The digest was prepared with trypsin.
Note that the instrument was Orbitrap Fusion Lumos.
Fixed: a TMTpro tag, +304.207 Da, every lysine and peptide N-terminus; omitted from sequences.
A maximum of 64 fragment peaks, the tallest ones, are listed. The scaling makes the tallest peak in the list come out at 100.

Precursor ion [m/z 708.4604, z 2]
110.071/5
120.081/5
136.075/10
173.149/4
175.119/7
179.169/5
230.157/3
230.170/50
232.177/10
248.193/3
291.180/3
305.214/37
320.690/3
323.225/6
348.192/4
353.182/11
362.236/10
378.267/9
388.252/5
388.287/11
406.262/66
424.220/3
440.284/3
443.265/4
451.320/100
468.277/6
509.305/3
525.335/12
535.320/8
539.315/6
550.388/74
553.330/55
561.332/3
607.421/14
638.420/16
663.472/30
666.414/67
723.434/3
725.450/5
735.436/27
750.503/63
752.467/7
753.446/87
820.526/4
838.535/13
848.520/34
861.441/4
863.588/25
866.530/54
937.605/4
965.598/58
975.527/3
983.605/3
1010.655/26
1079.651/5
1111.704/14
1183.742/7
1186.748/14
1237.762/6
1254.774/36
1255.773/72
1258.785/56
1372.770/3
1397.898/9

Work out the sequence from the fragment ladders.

The neutral mass is 1414.906 Da for the 2+ precursor at m/z 708.4604.

y series, C-terminal end first, starting from the mass of water plus a proton (19.018):
y1 451.320: +432.302 = K(+304.21)
y2 550.388: +99.068 = V
y3 663.472: +113.084 = L/I
y4 750.503: +87.031 = S
y5 863.588: +113.085 = L/I
y6 1010.655: +147.067 = F
Going from the last y ion to the whole peptide (MH+): 405.26 = T with the terminal +304.21

Series: b; read from: N-terminus; start: a proton (1.007):
b1 406.262: +405.255 = T with the terminal +304.21
b2 553.330: +147.068 = F
b3 666.414: +113.084 = L/I
b4 753.446: +87.032 = S
b5 866.530: +113.084 = L/I
b6 965.598: +99.068 = V
Gap between the last b ion and the whole peptide (MH+, less water): 432.30 = K(+304.21)

For the matched peptide, TFLSIVK, the calculated mass is 1414.904 Da. The mass differences alone cannot distinguish L from I.

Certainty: secure
Fragment assignments: 451.320 [y1] | 550.388 [y2] | 663.472 [y3] | 750.503 [y4] | 863.588 [y5] | 1010.655 [y6] | 406.262 [b1] | 553.330 [b2] | 666.414 [b3] | 753.446 [b4] | 866.530 [b5] | 965.598 [b6] | 535.320 [b2-H2O] | 735.436 [b4-H2O] | 848.520 [b5-H2O] | 378.267 [a1] | 525.335 [a2] | 638.420 [a3] | 725.450 [a4] | 838.535 [a5] | 937.605 [a6] | 348.192 [FLS internal] | 120.081 [imm F] | 305.214 [whole tag]